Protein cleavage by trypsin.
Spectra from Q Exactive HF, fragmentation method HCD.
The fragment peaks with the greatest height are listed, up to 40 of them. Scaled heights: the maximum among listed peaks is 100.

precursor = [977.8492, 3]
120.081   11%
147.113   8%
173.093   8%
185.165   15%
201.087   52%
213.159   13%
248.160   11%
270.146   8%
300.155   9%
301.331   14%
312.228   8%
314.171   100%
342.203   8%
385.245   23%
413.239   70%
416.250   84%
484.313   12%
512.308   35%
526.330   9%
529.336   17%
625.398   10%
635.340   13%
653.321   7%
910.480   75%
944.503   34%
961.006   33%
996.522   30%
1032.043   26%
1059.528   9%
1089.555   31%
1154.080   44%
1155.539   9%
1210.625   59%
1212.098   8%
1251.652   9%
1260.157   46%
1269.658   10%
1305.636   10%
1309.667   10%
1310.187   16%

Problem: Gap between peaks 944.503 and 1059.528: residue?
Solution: The gap amounts to 115.025; the matching residue is asparagine (N) with deamidation at residue mass 115.027.

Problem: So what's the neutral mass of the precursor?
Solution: Result 2930.526 Da; calc: (m/z − 1.00728) × 3.

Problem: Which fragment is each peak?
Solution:
147.113  y1+ +K
248.160  y2+ +T
416.250  y4+ +PA
529.336  y5+ +L
944.503  y10+
1059.528  y11+ +N(deam)
1269.658  y13+ +PL
635.340  y13++
910.480  y18++
961.006  y19++ +T
996.522  y20++ +A
1032.043  y21++ +A
1089.555  y22++ +D
1154.080  y23++ +E
1210.625  y24++ +I
1260.157  y25++ +V
201.087  b2+ +AE
314.171  b3+ +L
413.239  b4+ +V
512.308  b5+ +V
625.398  b6+ +I
1251.652  y13-H2O+
173.093  a2+
385.245  a4+
484.313  a5+
185.165  internal LV-CO
213.159  internal LV
270.146  internal ATP
312.228  internal LVV
342.203  internal ELV

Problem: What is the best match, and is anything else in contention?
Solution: AELVVIEDAATPREPAPLN(deam)GSAAELPATK (98%)